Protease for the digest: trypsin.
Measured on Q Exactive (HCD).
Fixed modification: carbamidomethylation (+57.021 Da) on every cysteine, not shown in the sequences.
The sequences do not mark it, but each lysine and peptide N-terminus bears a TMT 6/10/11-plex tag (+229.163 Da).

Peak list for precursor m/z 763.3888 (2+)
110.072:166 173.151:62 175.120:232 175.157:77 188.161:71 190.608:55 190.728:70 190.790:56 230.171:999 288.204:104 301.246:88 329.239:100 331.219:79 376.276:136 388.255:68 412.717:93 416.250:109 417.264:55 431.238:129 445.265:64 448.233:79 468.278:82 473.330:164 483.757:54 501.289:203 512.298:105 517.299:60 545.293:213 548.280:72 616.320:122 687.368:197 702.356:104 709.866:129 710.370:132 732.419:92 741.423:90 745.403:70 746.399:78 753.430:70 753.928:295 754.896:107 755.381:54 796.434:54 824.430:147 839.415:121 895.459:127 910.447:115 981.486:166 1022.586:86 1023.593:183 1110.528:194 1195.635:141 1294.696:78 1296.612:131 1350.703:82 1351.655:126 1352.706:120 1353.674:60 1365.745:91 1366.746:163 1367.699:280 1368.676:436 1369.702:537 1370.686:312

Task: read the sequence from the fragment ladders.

Charge 2+ and m/z 763.3888 put the neutral mass of the precursor at 1524.763 Da.

y ions, from the C-terminus, starting at water plus a proton (19.018):
y1 175.120: +156.102 = R
y3 431.238: +256.118 = possibly Q + Q
y? 702.356: +271.118 = a gap that may be D + R (this step gives no order)
y? 839.415: +137.059 = H
y? 910.447: +71.032 = A
y? 981.486: +71.039 = A
y? 1110.528: +129.042 = E
From the final y ion to the full peptide (MH+): 415.24 = W with the terminal +229.16

From the N-terminus, the b series, with one proton (1.007) as its origin:
b1 416.250: +415.243 = W with the terminal +229.16
b2 545.293: +129.043 = E
b3 616.320: +71.027 = A
b4 687.368: +71.048 = A
b5 824.430: +137.062 = H
b6 895.459: +71.029 = A
b? 1351.655: +456.196 = an unread stretch
MH+ less water exceeds the last b ion by 156.10, corresponding to R

The complement of y 431.238 lies 200.08 from b 895.459: a gap that may be A + E (this step gives no order)

That gives WEAAHA<gap 200.08><gap 256.118>R; these steps do not settle the rest.

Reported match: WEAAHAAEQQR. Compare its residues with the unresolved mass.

200.08 = AE (calculated 200.080)
256.118 = QQ (calculated 256.117)
Peptide mass: 1524.764 Da (calculated).

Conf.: very strong
Explained peaks: 110.072 is imm. H, 175.120 is y1, 230.171 is intact tag, 388.255 is a1, 412.717 is b5²⁺, 416.250 is b1, 431.238 is y3, 448.233 is b6²⁺, 483.757 is b7²⁺, 517.299 is a2, 545.293 is b2, 548.280 is b8²⁺, 616.320 is b3, 687.368 is b4, 702.356 is y6, 796.434 is a5, 824.430 is b5, 839.415 is y7, 895.459 is b6, 910.447 is y8, 981.486 is y9, 1110.528 is y10, 1351.655 is b10